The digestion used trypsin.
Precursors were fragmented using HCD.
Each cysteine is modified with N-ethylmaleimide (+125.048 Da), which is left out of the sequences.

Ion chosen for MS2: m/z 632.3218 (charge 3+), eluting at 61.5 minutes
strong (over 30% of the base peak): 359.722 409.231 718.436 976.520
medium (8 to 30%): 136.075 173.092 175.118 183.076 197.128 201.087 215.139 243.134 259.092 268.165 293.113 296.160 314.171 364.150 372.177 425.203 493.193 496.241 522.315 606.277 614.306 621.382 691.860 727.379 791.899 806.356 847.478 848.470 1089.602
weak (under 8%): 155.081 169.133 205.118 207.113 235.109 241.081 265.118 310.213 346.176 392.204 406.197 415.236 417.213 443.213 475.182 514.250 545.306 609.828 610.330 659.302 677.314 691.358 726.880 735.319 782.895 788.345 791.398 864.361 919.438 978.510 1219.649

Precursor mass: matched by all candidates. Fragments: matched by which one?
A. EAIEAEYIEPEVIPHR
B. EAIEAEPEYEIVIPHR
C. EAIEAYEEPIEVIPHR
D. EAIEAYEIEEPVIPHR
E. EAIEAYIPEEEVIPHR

D, EAIEAYEIEEPVIPHR.

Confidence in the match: 99%
Peak annotations: 718.436 y6; 409.231 y3; 359.722 y6++; 976.520 y8; 847.478 y7; 201.087 b2; 243.134 internal-IE; 136.075 imm. Y; 522.315 y4; 296.160 b3-H2O; 425.203 b4-H2O; 293.113 internal-YE; 175.118 y1; 314.171 b3; 173.092 a2; 496.241 b5-H2O; 806.356 b7; 1089.602 y9; 183.076 b2-H2O; 364.150 internal-EAY; 197.128 internal-PV; 691.860 y11++ 13C; 259.092 internal-EE; 621.382 y5; 372.177 internal-EIE; 493.193 internal-EAYE; 215.139 internal-IE-CO; 415.236 y7-H2O++; 691.358 y11++; 169.133 internal-PV-CO; 207.113 internal-AY-CO; 545.306 y9++; 919.438 b8; 205.118 y3++; 677.314 b6; 726.880 y12++; 791.398 y13++; 235.109 internal-AY; 406.197 internal-YEI; 443.213 b4; 788.345 b7-H2O; 241.081 internal-EE-H2O; 392.204 y3-NH3; 514.250 b5; 610.330 y10++ 13C; 310.213 internal-PVI; 265.118 internal-YE-CO; 609.828 y10++; 659.302 b6-H2O